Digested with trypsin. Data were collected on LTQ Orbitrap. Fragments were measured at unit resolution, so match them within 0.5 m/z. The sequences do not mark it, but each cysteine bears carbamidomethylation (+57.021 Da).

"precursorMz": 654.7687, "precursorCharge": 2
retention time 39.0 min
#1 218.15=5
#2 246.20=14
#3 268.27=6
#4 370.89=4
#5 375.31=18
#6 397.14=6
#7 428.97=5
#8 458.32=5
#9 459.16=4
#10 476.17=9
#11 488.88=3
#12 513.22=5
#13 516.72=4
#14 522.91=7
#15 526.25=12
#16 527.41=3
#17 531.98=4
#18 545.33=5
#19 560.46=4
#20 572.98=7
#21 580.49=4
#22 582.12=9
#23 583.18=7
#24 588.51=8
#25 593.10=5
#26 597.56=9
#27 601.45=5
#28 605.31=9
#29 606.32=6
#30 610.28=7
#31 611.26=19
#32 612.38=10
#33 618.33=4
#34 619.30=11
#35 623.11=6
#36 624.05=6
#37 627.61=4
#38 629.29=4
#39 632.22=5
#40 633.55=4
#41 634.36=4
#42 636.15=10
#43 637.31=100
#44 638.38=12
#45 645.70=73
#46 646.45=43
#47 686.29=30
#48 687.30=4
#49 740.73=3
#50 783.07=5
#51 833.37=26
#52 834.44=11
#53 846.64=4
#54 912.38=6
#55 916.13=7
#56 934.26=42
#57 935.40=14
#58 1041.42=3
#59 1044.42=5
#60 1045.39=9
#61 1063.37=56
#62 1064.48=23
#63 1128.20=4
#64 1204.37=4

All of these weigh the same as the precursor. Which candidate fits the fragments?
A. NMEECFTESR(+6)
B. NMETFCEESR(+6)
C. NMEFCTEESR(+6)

Select B (NMETFCEESR(+6)). In terms of matched b and y ions, the counts are 12 for A, 17 for B and 14 for C.

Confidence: firm
Fragment matches:
y2 268.27
y3 397.14
y4 526.25
y5 686.29
y6 833.37
y7 934.26
y8 1063.37
b2 246.20
b3 375.31
b4 476.17
b5 623.11
b7 912.38
b8 1041.42
y8-H2O 1045.39
b5-H2O 605.31
a2 218.15
precursor-H2O++ 645.70
y4 13C 527.41
y5 13C 687.30
y6 13C 834.44
y7 13C 935.40
y8 13C 1064.48